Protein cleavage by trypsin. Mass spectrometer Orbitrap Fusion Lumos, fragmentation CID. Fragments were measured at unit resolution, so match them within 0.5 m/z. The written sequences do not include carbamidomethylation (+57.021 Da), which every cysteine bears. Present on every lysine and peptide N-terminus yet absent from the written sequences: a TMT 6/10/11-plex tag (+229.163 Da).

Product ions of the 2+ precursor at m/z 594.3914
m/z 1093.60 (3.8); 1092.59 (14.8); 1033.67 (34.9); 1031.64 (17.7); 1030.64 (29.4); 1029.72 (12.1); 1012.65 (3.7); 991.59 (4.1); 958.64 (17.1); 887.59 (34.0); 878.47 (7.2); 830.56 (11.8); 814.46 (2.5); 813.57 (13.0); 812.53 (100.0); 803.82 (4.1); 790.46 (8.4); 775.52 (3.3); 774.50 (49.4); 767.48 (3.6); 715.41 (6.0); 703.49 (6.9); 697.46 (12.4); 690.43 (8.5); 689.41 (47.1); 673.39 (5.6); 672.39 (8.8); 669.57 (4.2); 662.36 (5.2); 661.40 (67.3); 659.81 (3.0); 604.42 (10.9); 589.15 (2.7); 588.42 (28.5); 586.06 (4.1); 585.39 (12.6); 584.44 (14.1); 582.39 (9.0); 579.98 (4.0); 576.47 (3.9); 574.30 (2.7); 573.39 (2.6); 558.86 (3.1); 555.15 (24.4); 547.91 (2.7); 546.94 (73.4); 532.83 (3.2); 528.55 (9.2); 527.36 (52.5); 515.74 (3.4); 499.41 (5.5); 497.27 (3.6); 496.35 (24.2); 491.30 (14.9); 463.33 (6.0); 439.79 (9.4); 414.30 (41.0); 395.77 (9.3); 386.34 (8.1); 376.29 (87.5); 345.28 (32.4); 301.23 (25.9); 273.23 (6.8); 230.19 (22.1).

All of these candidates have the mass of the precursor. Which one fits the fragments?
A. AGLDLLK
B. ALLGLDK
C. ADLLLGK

B. Match counts for b and y ions: 6 for A, 12 for B and 6 for C.

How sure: very high, 99%
Marked peaks:
- a1+, 273.23
- b1+, 301.23
- y1+, 376.29
- a2+, 386.34
- b2+, 414.30
- y2+, 491.30
- a3+, 499.41
- b3+, 527.36
- b3+ M+1, 528.55
- b4+, 584.44
- y3+, 604.42
- y4+, 661.40
- y4+ M+1, 662.36
- a5+, 669.57
- b5+, 697.46
- y5+, 774.50
- y5+ M+1, 775.52
- b6+, 812.53
- b6+ M+1, 813.57
- y6+, 887.59